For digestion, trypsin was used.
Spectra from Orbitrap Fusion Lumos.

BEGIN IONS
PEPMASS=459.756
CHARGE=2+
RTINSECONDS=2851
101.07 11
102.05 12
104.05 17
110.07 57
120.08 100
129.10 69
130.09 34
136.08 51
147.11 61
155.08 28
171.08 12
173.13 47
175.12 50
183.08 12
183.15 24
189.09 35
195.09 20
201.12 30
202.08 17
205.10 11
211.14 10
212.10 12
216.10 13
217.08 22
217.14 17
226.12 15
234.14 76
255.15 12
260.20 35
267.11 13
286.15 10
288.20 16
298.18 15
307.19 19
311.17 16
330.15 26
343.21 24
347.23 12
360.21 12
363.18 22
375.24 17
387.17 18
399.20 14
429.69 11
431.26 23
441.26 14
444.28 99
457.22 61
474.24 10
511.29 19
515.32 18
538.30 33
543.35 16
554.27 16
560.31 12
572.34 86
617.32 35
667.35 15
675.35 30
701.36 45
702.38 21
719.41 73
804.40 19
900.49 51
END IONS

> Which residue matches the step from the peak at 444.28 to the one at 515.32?
Here the gap is 71.04, a match for alanine (A) with its residue mass of 71.04.

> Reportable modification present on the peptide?
No, there is none to report.

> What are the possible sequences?
QAFGAPISK (confident)

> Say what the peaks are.
147.11 -> y1 +K | 234.14 -> y2 +S | 347.23 -> y3 +I | 444.28 -> y4 +P | 515.32 -> y5 +A | 572.34 -> y6 +G | 719.41 -> y7 +F | 360.21 -> y7++ | 129.10 -> y1-H2O | 130.09 -> y1-NH3 | 702.38 -> y7-NH3 | 183.08 -> b2-NH3 | 330.15 -> b3-NH3 | 387.17 -> b4-NH3 | 457.22 -> b5-H2O | 554.27 -> b6-H2O | 667.35 -> b7-H2O | 101.07 -> a1 | 173.13 -> int(IS-CO) | 183.15 -> int(PI-CO) | 201.12 -> int(IS) | 205.10 -> int(FG) | 211.14 -> int(PI) | 226.12 -> int(GAP) | 298.18 -> int(PIS) | 120.08 -> immonium F

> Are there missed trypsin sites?
None were missed.

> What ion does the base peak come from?
Ion: immonium F. m/z: 120.08. Corresponds to the immonium ion of phenylalanine.

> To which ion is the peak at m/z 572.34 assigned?
It is y6 at m/z 572.34: the last 6 residues (GAPISK), charge 1+.